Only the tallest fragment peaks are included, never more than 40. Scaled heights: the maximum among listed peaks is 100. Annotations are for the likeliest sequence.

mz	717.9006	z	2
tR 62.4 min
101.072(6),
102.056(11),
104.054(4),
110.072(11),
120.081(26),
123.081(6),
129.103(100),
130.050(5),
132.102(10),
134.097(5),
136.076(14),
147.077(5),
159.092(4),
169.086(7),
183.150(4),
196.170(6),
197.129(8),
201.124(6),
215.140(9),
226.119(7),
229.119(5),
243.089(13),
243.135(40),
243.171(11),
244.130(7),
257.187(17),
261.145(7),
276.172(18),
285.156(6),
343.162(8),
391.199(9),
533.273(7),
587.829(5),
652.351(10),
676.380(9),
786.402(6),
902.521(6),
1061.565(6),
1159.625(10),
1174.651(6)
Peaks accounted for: y1 132.102, y2 261.145, y8 902.521, y11 1159.625, b2 276.172, b3 391.199, b5 533.273, b10 1061.565, b11 1174.651, b11++ 587.829, b12++ 652.351, y2-H2O 243.135, imm(E) 102.056, imm(F) 120.081
Call: FKDAASVDKVLEL
Certainty: 0.99
Monoisotopic mass: 1433.7766 Da | Matched intensity: 37% | Cleavages seen: 6 of 12 | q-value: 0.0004 | Species: Mus musculus | Neutral mass: 1433.787 Da

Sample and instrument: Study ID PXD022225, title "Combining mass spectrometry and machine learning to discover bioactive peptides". This one is from Mus musculus. Recorded for this sample: material: brain; strain: C57BL/KS; genotype: Lepr db/+; health: lean control; time: age 15 weeks. The workflow contained no protease digestion step. Fragmented by HCD.